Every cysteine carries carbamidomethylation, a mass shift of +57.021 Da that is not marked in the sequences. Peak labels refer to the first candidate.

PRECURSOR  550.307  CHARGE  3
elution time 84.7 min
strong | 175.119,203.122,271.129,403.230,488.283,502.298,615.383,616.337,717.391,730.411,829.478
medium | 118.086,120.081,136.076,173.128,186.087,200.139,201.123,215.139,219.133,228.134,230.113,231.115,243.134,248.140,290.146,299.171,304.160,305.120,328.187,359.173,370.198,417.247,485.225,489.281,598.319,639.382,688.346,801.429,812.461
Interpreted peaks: y6 = 717.391, y4 = 488.283, y1 = 175.119, y5 = 616.337, a2 = 203.122, y3 = 417.247, b2 = 231.115, b6-H2O = 688.346, imm F = 120.081, y2 = 304.160, b3 = 359.173, b7-H2O = 801.429, y5-H2O = 598.319, y7-H2O = 812.461
Leading candidate: MVQFLSLLTQAIER
Reliability: high, 99%
Modified residues: none | Matched intensity: 39% | Bonds covered: 8 of 13 | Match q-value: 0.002 | From protein: Constitutive coactivator of PPAR-gamma-like protein 1 homolog (PSYICH_LOCUS257, A0A9P0G7I8)

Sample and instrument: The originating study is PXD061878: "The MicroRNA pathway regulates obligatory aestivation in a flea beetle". Species of origin: Psylliodes chrysocephalus. Protein digestion was performed with trypsin. Data were collected with HCD fragmentation on Q Exactive.